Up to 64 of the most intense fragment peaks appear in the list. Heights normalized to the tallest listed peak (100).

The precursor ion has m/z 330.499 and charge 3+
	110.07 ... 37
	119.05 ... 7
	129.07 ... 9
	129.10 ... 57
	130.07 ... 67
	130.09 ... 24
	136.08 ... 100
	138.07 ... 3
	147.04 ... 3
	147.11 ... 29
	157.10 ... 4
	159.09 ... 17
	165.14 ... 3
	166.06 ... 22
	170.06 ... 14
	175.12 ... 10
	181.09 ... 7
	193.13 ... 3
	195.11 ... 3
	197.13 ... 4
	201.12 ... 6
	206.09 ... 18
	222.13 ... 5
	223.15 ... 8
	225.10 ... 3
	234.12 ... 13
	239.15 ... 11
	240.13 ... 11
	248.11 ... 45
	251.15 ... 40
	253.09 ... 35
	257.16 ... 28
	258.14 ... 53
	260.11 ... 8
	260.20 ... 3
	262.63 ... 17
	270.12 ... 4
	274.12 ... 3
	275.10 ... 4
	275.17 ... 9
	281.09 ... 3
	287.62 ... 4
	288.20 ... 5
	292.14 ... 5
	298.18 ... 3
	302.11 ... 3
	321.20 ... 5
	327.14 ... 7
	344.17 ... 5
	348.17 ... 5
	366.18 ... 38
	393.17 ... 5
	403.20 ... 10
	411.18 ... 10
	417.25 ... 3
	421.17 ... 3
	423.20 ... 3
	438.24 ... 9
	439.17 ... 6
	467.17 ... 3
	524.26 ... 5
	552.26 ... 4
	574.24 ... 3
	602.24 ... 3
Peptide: IHDWYQK
Est. probability: 99%
PTMs: none
Elemental formula: C47H64N12O12
Share of listed intensity explained: 58%
Cleavages seen: 5 of 6
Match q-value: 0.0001
Protein: Keratin, type I cytoskeletal 15 (KRT15, P19012)
Residues: 137-143
Organism: Homo sapiens
Order taken from the database: I1-H2
Ions assigned:
	110.07 ... 37 "imm. H"
	119.05 ... 7 "?"
	129.07 ... 9 "?"
	129.10 ... 57 "y1-H2O"
	130.07 ... 67 "?"
	130.09 ... 24 "y1-NH3"
	136.08 ... 100 "imm. Y"
	138.07 ... 3 "?"
	147.04 ... 3 "?"
	147.11 ... 29 "y1"
	157.10 ... 4 "?"
	159.09 ... 17 "imm. W"
	165.14 ... 3 "?"
	166.06 ... 22 "?"
	170.06 ... 14 "?"
	175.12 ... 10 "?"
	181.09 ... 7 "?"
	193.13 ... 3 "?"
	195.11 ... 3 "?"
	197.13 ... 4 "?"
	201.12 ... 6 "?"
	206.09 ... 18 "?"
	222.13 ... 5 "?"
	223.15 ... 8 "a2"
	225.10 ... 3 "HD-CO internal"
	234.12 ... 13 "?"
	239.15 ... 11 "?"
	240.13 ... 11 "?"
	248.11 ... 45 "?"
	251.15 ... 40 "b2"
	253.09 ... 35 "HD internal"
	257.16 ... 28 "y2-H2O"
	258.14 ... 53 "y2-NH3"
	260.11 ... 8 "?"
	260.20 ... 3 "?"
	262.63 ... 17 "?"
	270.12 ... 4 "?"
	274.12 ... 3 "DW-CO internal"
	275.10 ... 4 "?"
	275.17 ... 9 "y2"
	281.09 ... 3 "?"
	287.62 ... 4 "?"
	288.20 ... 5 "?"
	292.14 ... 5 "?"
	298.18 ... 3 "?"
	302.11 ... 3 "DW internal"
	321.20 ... 5 "?"
	327.14 ... 7 "?"
	344.17 ... 5 "?"
	348.17 ... 5 "b3-H2O"
	366.18 ... 38 "b3"
	393.17 ... 5 "?"
	403.20 ... 10 "?"
	411.18 ... 10 "?"
	417.25 ... 3 "?"
	421.17 ... 3 "?"
	423.20 ... 3 "?"
	438.24 ... 9 "y3"
	439.17 ... 6 "HDW internal"
	467.17 ... 3 "?"
	524.26 ... 5 "a4"
	552.26 ... 4 "b4"
	574.24 ... 3 "?"
	602.24 ... 3 "HDWY internal"

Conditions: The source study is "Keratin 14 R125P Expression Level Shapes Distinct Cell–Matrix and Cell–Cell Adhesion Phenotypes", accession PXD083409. Sample: Homo sapiens. Sample conditions: material: integrin adhesion complexes from keratinocytes; time: 72 h culture; extract: DTBP-crosslinked integrin adhesion complex isolation, in-gel trypsin digestion. Protease for the digest: trypsin. Instrument for these spectra: Q Exactive HF.